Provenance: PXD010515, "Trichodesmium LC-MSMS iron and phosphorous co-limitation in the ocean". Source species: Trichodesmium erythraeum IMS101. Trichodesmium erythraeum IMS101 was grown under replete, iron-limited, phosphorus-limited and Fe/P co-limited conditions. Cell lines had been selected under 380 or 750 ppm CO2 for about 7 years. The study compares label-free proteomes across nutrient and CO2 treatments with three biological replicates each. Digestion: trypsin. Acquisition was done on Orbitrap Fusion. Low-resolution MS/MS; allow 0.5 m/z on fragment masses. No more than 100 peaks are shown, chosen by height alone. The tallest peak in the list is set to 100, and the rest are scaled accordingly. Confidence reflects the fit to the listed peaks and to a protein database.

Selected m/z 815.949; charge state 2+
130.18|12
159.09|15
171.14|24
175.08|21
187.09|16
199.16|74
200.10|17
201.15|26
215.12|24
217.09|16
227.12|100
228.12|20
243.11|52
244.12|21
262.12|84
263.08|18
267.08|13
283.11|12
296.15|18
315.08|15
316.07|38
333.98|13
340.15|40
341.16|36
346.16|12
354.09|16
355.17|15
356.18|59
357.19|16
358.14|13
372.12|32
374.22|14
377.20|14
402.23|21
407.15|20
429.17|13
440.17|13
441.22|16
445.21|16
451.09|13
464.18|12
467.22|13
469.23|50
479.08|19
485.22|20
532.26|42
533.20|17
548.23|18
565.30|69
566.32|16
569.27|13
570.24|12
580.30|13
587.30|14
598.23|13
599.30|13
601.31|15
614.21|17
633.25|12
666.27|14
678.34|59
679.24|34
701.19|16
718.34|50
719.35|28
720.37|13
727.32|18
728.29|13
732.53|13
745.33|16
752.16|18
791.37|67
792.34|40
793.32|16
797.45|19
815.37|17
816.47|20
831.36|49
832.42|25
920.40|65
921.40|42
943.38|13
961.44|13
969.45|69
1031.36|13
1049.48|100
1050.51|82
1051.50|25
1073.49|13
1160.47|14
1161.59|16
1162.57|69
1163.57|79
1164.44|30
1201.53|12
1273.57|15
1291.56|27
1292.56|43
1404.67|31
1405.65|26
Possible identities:
#1 LLLELEELLTSDSR: 99%
Protein match: Bestrophin, RFP-TM, chloride channel (Tery_1301, Q116E5)
Taxon: Trichodesmium erythraeum
Observed mass: 1629.883 Da
Residues whose order the peaks leave open: none
Peak identities:
  175.08 y1
  262.12 y2
  377.20 y3
  464.18 y4
  565.30 y5
  678.34 y6
  791.37 y7
  920.40 y8
  1049.48 y9
  1162.57 y10
  1291.56 y11
  1404.67 y12
  227.12 b2
  340.15 b3
  469.23 b4
  548.23 y5-NH3
  1273.57 y11-H2O
  199.16 a2
  441.22 a4
  566.32 y5 iso1
  679.24 y6 iso1
  792.34 y7 iso1
  921.40 y8 iso1
  1050.51 y9 iso1
  1405.65 y12 iso1